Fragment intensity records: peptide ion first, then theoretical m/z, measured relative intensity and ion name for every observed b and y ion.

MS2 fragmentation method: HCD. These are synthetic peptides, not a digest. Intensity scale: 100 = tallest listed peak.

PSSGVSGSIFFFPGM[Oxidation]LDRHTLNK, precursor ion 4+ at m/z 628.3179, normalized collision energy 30
    147.113 [7] (y_1)
    185.092 [2] (b_2)
    261.156 [10] (y_2)
    329.146 [2] (b_4)
    374.240 [2] (y_3)
    428.214 [12] (b_5)
    433.228 [15] (y_11+++)
    482.250 [9] (y_12+++)
    515.246 [6] (b_6)
    572.267 [8] (b_7)
    580.296 [3] (y_14+++)
    600.811 [8] (y_10++)
    649.338 [100] (y_11++)
    659.299 [24] (b_8)
    722.872 [53] (y_12++)
    772.384 [20] (b_9)
    796.406 [49] (y_13++)
    869.940 [40] (y_14++)
    919.452 [10] (b_10)
    1066.520 [4] (b_11)

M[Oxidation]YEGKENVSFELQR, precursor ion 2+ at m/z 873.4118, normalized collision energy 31
    175.119 [23] (y_1)
    303.178 [14] (y_2)
    311.106 [47] (b_2)
    416.262 [28] (y_3)
    440.149 [46] (b_3)
    497.170 [8] (b_4)
    545.304 [15] (y_4)
    653.841 [32] (y_11++)
    665.785 [1] (b_11++)
    692.373 [20] (y_5)
    718.362 [29] (y_12++)
    754.308 [12] (b_6)
    779.405 [98] (y_6)
    799.894 [16] (y_13++)
    868.351 [7] (b_7)
    878.473 [30] (y_7)
    967.419 [9] (b_8)
    992.516 [71] (y_8)
    1054.451 [3] (b_9)
    1121.559 [100] (y_9)
    1201.519 [2] (b_10)
    1249.654 [16] (y_10)
    1306.675 [70] (y_11)
    1330.562 [4] (b_11)
    1435.718 [30] (y_12)
    1443.646 [1] (b_12)
    1571.705 [2] (b_13)
    1598.781 [3] (y_13)

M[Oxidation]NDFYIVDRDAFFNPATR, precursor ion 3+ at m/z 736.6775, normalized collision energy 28
    175.119 [5] (y_1)
    262.086 [25] (b_2)
    377.113 [23] (b_3)
    444.257 [17] (y_4)
    524.181 [9] (b_4)
    558.299 [19] (y_5)
    597.804 [17] (y_10++)
    655.318 [23] (y_11++)
    678.798 [4] (b_11++)
    687.244 [4] (b_5)
    704.852 [77] (y_12++)
    705.368 [49] (y_6)
    761.394 [95] (y_13++)
    842.926 [100] (y_14++)
    852.436 [9] (y_7)
    916.460 [84] (y_15++)
    923.473 [4] (y_8)
    973.973 [76] (y_16++)
    1030.995 [36] (y_17++)

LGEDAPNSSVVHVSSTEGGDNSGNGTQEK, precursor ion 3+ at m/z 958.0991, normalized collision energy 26
    147.113 [2] (y_1)
    171.113 [3] (b_2)
    300.155 [3] (b_3)
    415.182 [4] (b_4)
    486.219 [13] (b_5)
    733.348 [3] (y_7)
    784.327 [4] (y_16++)
    784.347 [4] (b_8)
    820.380 [10] (y_8)
    902.391 [4] (y_18++)
    934.422 [5] (y_9)
    1088.491 [4] (y_22++)
    1106.471 [4] (y_11)
    1145.513 [3] (y_23++)
    1163.492 [10] (y_12)
    1194.039 [100] (y_24++)
    1229.557 [17] (y_25++)
    1287.071 [14] (y_26++)
    1292.535 [3] (y_13)
    1380.103 [8] (y_28++)
    1567.647 [5] (y_16)

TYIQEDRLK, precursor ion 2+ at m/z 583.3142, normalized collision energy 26
    147.113 [10] (y_1)
    260.197 [2] (y_2)
    265.118 [92] (b_2)
    378.202 [17] (b_3)
    394.717 [8] (y_6++)
    416.298 [21] (y_3)
    451.259 [84] (y_7++)
    453.719 [2] (b_7++)
    506.261 [2] (b_4)
    510.261 [2] (b_8++)
    531.325 [16] (y_4)
    532.790 [27] (y_8++)
    660.367 [41] (y_5)
    750.330 [4] (b_6)
    788.426 [98] (y_6)
    901.510 [100] (y_7)
    906.432 [7] (b_7)
    1019.516 [12] (b_8)

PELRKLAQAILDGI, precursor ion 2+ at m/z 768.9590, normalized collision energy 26
    132.102 [2] (y_1)
    189.123 [3] (y_2)
    227.103 [2] (b_2)
    304.150 [3] (y_3)
    417.234 [9] (y_4)
    496.288 [3] (b_4)
    504.303 [12] (b_9++)
    530.318 [4] (y_5)
    560.846 [54] (b_10++)
    617.388 [53] (b_11++)
    655.911 [12] (y_12++)
    674.901 [100] (b_12++)
    703.412 [29] (b_13++)
    729.414 [3] (y_7)
    737.467 [10] (b_6)
    808.504 [6] (b_7)
    936.562 [6] (b_8)
    1007.600 [6] (b_9)
    1120.684 [17] (b_10)

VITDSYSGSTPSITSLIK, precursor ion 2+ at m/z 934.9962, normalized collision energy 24
    147.113 [16] (y_1)
    213.160 [35] (b_2)
    260.197 [17] (y_2)
    314.207 [13] (b_3)
    373.281 [6] (y_3)
    429.234 [15] (b_4)
    460.313 [13] (y_4)
    516.266 [26] (b_5)
    561.361 [25] (y_5)
    679.330 [18] (b_6)
    823.383 [7] (b_8)
    828.920 [28] (y_16++)
    858.529 [81] (y_8)
    959.577 [31] (y_9)
    1011.463 [7] (b_10)
    1046.609 [29] (y_10)
    1103.631 [70] (y_11)
    1190.663 [100] (y_12)
    1353.726 [32] (y_13)
    1440.758 [12] (y_14)
    1555.785 [11] (y_15)
    1656.833 [15] (y_16)

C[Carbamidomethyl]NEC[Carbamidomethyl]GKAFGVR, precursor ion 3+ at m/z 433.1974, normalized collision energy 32
    166.108 [1] (y_3++)
    175.119 [32] (y_1)
    239.642 [4] (y_4++)
    274.187 [6] (y_2)
    275.081 [12] (b_2)
    275.161 [1] (y_5++)
    331.209 [71] (y_3)
    339.208 [5] (y_6++)
    367.719 [12] (y_7++)
    404.123 [13] (b_3)
    410.657 [1] (b_7++)
    447.734 [38] (y_8++)
    478.277 [71] (y_4)
    512.256 [14] (y_9++)
    549.314 [100] (y_5)
    564.154 [1] (b_4)
    569.277 [15] (y_10++)
    621.176 [2] (b_5)
    677.409 [7] (y_6)
    734.431 [23] (y_7)
    820.308 [1] (b_7)
    894.461 [8] (y_8)
    1023.504 [1] (y_9)

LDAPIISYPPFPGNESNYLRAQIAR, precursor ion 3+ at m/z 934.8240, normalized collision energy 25
    175.119 [1] (y_1)
    229.118 [3] (b_2)
    300.155 [2] (b_3)
    397.208 [6] (b_4)
    510.292 [8] (b_5)
    623.376 [6] (b_6)
    710.408 [3] (b_7)
    794.913 [3] (y_14++)
    868.447 [1] (y_15++)
    873.472 [5] (b_8)
    916.974 [7] (y_16++)
    965.500 [100] (y_17++)
    1047.032 [16] (y_18++)
    1090.548 [30] (y_19++)
    1147.090 [12] (y_20++)
    1203.632 [2] (y_21++)
    1252.158 [3] (y_22++)

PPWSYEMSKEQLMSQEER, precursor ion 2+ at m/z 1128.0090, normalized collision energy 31
    175.119 [24] (y_1)
    304.162 [12] (y_2)
    381.192 [12] (b_3)
    468.224 [19] (b_4)
    648.295 [26] (y_5)
    760.330 [22] (b_6)
    779.335 [28] (y_6)
    891.371 [8] (b_7)
    1020.478 [25] (y_8)
    1030.956 [25] (y_16++)
    1079.483 [100] (y_17++)
    1106.498 [8] (b_9)
    1149.521 [27] (y_9)
    1277.615 [13] (y_10)
    1364.647 [22] (y_11)
    1495.688 [12] (y_12)

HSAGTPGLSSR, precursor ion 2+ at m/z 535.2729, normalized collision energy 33
    175.119 [9] (y_1)
    225.098 [58] (b_2)
    296.135 [5] (b_3)
    308.674 [3] (y_6++)
    353.157 [4] (b_4)
    454.204 [11] (b_5)
    616.341 [48] (y_6)
    774.410 [34] (y_8)
    845.448 [77] (y_9)
    932.480 [100] (y_10)

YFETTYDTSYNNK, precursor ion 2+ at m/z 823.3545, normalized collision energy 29
    147.113 [18] (y_1)
    261.156 [13] (y_2)
    311.139 [100] (b_2)
    375.199 [33] (y_3)
    440.182 [35] (b_3)
    538.262 [18] (y_4)
    541.229 [12] (b_4)
    625.294 [25] (y_5)
    668.289 [5] (y_11++)
    726.342 [51] (y_6)
    841.369 [63] (y_7)
    920.367 [6] (b_7)
    1004.432 [77] (y_8)
    1021.415 [7] (b_8)
    1105.480 [66] (y_9)
    1206.527 [71] (y_10)
    1335.570 [84] (y_11)
    1482.638 [10] (y_12)

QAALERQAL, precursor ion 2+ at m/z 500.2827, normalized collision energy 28
    132.102 [21] (y_1)
    200.103 [25] (b_2)
    203.139 [11] (y_2)
    271.140 [12] (b_3)
    331.198 [2] (y_3)
    335.188 [5] (b_6++)
    365.216 [10] (y_6++)
    384.224 [2] (b_4)
    399.217 [2] (b_7++)
    400.735 [4] (y_7++)
    434.735 [16] (b_8++)
    436.253 [1] (y_8++)
    487.299 [34] (y_4)
    616.341 [79] (y_5)
    669.368 [13] (b_6)
    729.425 [49] (y_6)
    797.426 [2] (b_7)
    800.462 [100] (y_7)
    868.464 [3] (b_8)
    871.500 [20] (y_8)